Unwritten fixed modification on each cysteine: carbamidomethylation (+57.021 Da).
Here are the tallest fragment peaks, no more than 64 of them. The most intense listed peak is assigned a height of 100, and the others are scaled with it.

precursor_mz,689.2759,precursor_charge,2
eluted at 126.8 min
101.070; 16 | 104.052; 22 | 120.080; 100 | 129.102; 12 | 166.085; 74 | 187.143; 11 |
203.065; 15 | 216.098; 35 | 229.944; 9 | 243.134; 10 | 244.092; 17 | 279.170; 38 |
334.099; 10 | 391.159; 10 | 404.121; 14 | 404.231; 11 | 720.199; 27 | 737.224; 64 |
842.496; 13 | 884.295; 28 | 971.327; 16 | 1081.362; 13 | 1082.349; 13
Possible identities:
* DSMCNEFSQIF, high
PTMs: only the fixed ones; Formula: C58H84N14O21S2; Theoretical neutral mass: 1376.5377 Da; Precursor error: -0.3 ppm; Backbone bonds with an ion: 6 of 10; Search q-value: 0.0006; Source protein: Exportin-1 (XPO1, O14980); Taxon: Homo sapiens; Observed mass: 1376.537 Da; Peptide ends: one end was not made by the enzyme
Assigned peaks: 166.09 y1 +F; 279.17 y2 +I; 203.07 b2 +DS; 737.22 b6; 884.30 b7 +F; 971.33 b8 +S; 720.20 b6-NH3; 1081.36 b9-H2O; 1082.35 b9-NH3; 216.10 int SQ; 244.09 int NE; 391.16 int NEF; 404.12 int CNE; 101.07 Imm-Q; 104.05 Imm-M; 120.08 Imm-F

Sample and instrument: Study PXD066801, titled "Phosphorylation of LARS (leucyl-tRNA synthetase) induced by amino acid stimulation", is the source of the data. The sample analysed here came from Homo sapiens. Sample conditions: strain: HEK293T; material: cells; genotype: overexpression of FLAG-tagged LARS; extract: anti-FLAG affinity purification, in-gel digest of LARS band. Protease: trypsin. Analysis was carried out on Orbitrap Eclipse.